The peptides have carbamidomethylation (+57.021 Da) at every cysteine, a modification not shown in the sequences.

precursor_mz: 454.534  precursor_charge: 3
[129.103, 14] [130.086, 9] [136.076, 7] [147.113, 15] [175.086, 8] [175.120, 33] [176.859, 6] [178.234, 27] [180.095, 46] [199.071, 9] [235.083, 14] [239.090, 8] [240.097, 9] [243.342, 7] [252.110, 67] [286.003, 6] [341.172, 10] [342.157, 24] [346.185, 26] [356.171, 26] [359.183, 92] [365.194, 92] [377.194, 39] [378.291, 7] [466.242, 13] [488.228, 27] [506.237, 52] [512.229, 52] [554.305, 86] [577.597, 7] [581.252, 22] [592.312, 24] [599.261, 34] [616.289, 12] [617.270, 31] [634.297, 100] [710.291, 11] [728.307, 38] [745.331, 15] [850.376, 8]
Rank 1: NHLM[+15.9949]SEQEW[+15.9949]R
Assignment confidence: very likely
PTMs: oxidation on M4 and oxidation on W9; Molecular formula: C56H84N18O20S; Bonds covered: 8 of 9; Observed mass: 1360.580 Da
Matched peaks: 175.120 (y1), 235.083 (b2-NH3), 252.110 (b2), 359.183 (y2-H2O), 365.194 (b3), 377.194 (y2), 488.228 (y3-H2O), 506.237 (y3), 512.229 (b4), 581.252 (b5-H2O), 599.261 (b5), 616.289 (y4-H2O), 617.270 (y4-NH3), 634.297 (y4), 710.291 (b6-H2O), 728.307 (b6), 745.331 (y5-H2O), 850.376 (y6)

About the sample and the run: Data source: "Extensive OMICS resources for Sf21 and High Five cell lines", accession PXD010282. Species in the dataset: Spodoptera frugiperda and Trichoplusia ni. Conditions of this sample: strain: High Five; material: cells; extract: tryptic peptides, high pH reversed-phase prefractionated; method: MaxQuant Andromeda peak list, HCD FTMS. Protease for the digest: trypsin. Multiply charged fragments may be listed at their singly charged m/z, since the data were charge-deconvoluted.